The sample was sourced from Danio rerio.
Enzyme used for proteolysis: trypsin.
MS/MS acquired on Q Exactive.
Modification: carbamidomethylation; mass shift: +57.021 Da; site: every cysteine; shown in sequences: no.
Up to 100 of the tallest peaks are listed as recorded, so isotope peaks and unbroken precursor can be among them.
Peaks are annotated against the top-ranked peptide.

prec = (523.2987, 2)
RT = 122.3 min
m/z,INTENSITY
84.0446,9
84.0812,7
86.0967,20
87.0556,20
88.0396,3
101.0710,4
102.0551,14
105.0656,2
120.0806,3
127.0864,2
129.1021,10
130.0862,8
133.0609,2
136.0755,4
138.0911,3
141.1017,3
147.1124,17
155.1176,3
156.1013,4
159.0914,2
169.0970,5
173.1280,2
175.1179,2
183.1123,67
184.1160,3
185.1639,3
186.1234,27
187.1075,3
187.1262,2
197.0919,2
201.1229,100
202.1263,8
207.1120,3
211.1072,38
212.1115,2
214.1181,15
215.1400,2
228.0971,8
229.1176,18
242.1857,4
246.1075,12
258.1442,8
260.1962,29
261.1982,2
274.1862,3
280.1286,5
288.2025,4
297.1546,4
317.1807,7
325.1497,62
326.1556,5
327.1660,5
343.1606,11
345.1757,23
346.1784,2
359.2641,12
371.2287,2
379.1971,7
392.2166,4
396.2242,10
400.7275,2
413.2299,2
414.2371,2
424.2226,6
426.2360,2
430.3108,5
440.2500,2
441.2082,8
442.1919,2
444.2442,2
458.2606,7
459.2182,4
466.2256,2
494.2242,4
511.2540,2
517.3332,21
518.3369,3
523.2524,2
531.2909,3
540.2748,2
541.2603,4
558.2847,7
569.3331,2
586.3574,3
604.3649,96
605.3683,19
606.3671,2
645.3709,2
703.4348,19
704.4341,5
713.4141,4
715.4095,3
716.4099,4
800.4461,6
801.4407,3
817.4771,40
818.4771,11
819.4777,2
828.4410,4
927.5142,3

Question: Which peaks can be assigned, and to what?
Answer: 147.1124 (y1 +K), 260.1962 (y2 +L), 359.2641 (y3 +V), 517.3332 (y5 +SA), 604.3649 (y6 +S), 703.4348 (y7 +V), 817.4771 (y8 +N), 229.1176 (b2 +EV), 343.1606 (b3 +N), 129.1021 (y1-H2O), 130.0862 (y1-NH3), 242.1857 (y2-H2O), 586.3574 (y6-H2O), 800.4461 (y8-NH3), 400.7275 (y8-NH3²⁺), 211.1072 (b2-H2O), 325.1497 (b3-H2O), 424.2226 (b4-H2O), 511.2540 (b5-H2O), 102.0551 (a1), 201.1229 (a2), 169.0970 (int(VS-H2O)), 186.1234 (int(VN-CO)), 187.1075 (int(VS)), 214.1181 (int(VN)), 228.0971 (int(SSA-H2O)), 246.1075 (int(SSA)), 258.1442 (int(SAV)), 345.1757 (int(VSSA)), 371.2287 (int(SAVL)), 84.0446 (E-H2O immonium), 84.0812 (K-NH3 immonium), 86.0967 (L/I immonium), 87.0556 (N immonium), 187.1262 (int(VN-CO) isotope), 202.1263 (a2 isotope), 212.1115 (b2-H2O isotope), 261.1982 (y2 isotope), 326.1556 (b3-H2O isotope), 346.1784 (int(VSSA) isotope), 518.3369 (y5 isotope), 605.3683 (y6 isotope), 606.3671 (y6 2nd isotope), 704.4341 (y7 isotope), 818.4771 (y8 isotope), 819.4777 (y8 2nd isotope)

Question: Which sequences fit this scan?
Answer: EVNVSSAVLK
Confidence in the match: almost certain
Competing matches: none in contention

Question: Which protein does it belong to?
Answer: NADH dehydrogenase [ubiquinone] 1 alpha subcomplex subunit 8 (ndufa8, Q6PC22), residues 17 to 26.

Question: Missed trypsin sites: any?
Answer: Count: 0.

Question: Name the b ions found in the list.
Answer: b2 and b3.